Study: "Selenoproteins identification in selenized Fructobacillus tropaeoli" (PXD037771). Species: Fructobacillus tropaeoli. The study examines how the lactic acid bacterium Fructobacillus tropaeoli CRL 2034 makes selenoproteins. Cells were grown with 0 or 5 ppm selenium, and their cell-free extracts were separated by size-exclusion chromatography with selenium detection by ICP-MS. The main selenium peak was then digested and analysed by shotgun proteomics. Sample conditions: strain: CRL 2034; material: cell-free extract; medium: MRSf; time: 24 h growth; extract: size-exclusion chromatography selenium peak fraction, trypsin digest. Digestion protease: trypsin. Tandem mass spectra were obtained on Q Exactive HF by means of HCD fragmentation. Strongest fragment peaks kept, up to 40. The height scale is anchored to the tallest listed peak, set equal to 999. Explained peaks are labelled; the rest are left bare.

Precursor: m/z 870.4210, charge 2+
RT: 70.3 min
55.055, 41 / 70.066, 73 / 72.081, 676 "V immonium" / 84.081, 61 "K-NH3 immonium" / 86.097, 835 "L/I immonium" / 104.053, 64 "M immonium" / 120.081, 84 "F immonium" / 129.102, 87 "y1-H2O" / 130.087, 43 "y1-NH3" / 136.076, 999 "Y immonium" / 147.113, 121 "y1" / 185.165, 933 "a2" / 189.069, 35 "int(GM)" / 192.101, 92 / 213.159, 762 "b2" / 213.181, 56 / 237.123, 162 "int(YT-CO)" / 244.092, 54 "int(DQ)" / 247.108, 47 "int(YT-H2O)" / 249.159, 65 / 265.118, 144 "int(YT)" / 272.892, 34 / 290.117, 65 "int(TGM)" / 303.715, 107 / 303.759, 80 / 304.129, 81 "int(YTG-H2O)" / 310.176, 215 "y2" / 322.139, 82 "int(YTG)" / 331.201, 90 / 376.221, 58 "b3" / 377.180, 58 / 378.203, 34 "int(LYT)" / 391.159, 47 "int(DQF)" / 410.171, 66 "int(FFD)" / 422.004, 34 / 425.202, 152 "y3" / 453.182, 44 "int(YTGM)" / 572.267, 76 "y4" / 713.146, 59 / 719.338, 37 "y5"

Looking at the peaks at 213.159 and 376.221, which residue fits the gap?
The gap is 163.062, which matches tyrosine (Y), residue mass 163.063.

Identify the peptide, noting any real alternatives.
VLYTGMIDQFFDYK
ID confidence: 0.99

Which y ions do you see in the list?
y1, y2, y3, y4 and y5.

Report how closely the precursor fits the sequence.
The theoretical value, m/z 870.4211, yields a relative error of -0.1 ppm.

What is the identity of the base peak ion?
You are looking at Y immonium at m/z 136.076, which corresponds to the immonium ion of tyrosine.

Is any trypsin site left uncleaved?
Count: 0.